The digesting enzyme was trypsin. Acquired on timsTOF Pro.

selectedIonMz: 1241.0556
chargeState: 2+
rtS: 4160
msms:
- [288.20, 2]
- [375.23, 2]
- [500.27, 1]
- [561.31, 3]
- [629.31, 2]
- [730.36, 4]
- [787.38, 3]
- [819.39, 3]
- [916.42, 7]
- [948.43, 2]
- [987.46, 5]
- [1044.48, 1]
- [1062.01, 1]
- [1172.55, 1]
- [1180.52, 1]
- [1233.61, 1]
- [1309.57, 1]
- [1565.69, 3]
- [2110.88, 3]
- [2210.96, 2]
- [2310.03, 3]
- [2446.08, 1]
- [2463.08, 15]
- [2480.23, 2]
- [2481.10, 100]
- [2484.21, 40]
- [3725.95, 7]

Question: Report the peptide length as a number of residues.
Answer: It has 22 residues.

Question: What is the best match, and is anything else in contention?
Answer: {"TAVVEETGEAGQEMTEEEWSLR": "secure, 99%"}

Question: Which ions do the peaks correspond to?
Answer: precursor 2481.10, b9 916.42, b10 987.46, b7 730.36, y6 819.39, y13 1565.69, y18 2110.88, y4 561.31, b8 787.38, b6 629.31, y7 948.43, y3 375.23, y2 288.20, b11 1044.48, b12 1172.55, b5 500.27, y9 1180.52, y10 1309.57

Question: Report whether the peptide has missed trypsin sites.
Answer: There are none.

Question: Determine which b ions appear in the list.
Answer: b5, b6, b7, b8, b9, b10, b11 and b12.

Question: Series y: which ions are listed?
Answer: y2, y3, y4, y6, y7, y9, y10, y13 and y18.